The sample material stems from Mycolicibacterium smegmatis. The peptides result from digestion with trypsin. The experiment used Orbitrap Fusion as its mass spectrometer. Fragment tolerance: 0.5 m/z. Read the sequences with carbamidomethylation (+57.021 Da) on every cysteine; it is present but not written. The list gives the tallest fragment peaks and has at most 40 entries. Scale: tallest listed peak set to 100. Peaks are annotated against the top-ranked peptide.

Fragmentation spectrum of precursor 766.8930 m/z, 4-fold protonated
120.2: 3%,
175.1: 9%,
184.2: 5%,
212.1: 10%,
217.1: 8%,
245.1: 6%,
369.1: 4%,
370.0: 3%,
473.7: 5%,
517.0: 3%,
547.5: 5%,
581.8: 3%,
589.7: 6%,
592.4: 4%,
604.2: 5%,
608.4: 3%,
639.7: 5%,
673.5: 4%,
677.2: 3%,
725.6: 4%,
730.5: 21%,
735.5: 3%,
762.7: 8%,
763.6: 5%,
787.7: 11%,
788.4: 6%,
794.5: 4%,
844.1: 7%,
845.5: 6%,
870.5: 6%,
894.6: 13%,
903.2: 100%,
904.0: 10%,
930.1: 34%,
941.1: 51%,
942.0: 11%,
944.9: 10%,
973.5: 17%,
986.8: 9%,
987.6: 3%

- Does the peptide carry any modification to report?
  No, none.

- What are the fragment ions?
  175.1 is y1 +R, 369.1 is y3 +GH, 845.5 is y7, 973.5 is y8 +Q, 592.4 is y10++ +PL, 787.7 is y13++ +SFR, 844.1 is y14++ +L, 894.6 is y15++ +T, 930.1 is y16++ +A, 986.8 is y17++ +L, 903.2 is y23+++, 941.1 is y24+++ +N, 245.1 is b2 +FP, 217.1 is a2

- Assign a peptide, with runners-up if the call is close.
  FPNPNDRDHLATLSFRPLQFVTEGHR
Certainty: secure

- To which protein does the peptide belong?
  NAD(P)H nitroreductase acg (MSMEI_5108, I7G751), residues 86 to 111.

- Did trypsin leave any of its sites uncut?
  No cut occurred after R7, so the count is 1.

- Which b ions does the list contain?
  b2.